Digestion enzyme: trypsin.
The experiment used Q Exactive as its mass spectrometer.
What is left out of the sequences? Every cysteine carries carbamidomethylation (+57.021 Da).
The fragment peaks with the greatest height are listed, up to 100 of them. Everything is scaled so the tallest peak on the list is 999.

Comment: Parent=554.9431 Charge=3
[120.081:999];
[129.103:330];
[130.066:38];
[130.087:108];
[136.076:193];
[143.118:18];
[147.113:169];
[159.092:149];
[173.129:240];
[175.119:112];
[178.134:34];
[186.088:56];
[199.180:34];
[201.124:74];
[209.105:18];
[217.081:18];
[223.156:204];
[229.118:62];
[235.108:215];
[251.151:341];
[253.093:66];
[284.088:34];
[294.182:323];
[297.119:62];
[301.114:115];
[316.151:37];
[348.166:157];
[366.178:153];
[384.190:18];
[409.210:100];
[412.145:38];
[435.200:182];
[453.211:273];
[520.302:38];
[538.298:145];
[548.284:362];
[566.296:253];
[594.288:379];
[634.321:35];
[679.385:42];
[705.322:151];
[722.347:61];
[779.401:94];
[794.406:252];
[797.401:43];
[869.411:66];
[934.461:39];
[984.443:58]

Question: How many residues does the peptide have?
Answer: Number of residues: 14.

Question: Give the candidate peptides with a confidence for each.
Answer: HLDSILDFQGQDFK (prob. 99%)

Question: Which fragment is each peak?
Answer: 120.081 Imm-F, 129.103 y1-H2O+, 130.087 y1-NH3+, 147.113 y1+, 173.129 internal SI-CO, 186.088 internal QG, 201.124 internal SI, 223.156 a2+, 229.118 internal LD, 251.151 b2+, 294.182 y2+, 301.114 internal GQD, 316.151 internal LDS, 348.166 b3-H2O+, 366.178 b3+, 409.210 y3+, 435.200 b4-H2O+, 453.211 b4+, 538.298 a5+, 548.284 b5-H2O+, 566.296 b5+, 594.288 y5+, 679.385 b6+, 705.322 y6-NH3+, 722.347 y6+, 794.406 b7+, 869.411 y7+, 984.443 y8+

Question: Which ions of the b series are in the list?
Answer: b2, b3, b4, b5, b6 and b7.

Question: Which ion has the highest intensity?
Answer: Peak at m/z 120.081, assigned Imm-F: the immonium ion of phenylalanine.

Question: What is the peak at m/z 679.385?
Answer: Peak at m/z 679.385, assigned b6+: the first 6 residues (HLDSIL), charge 1+.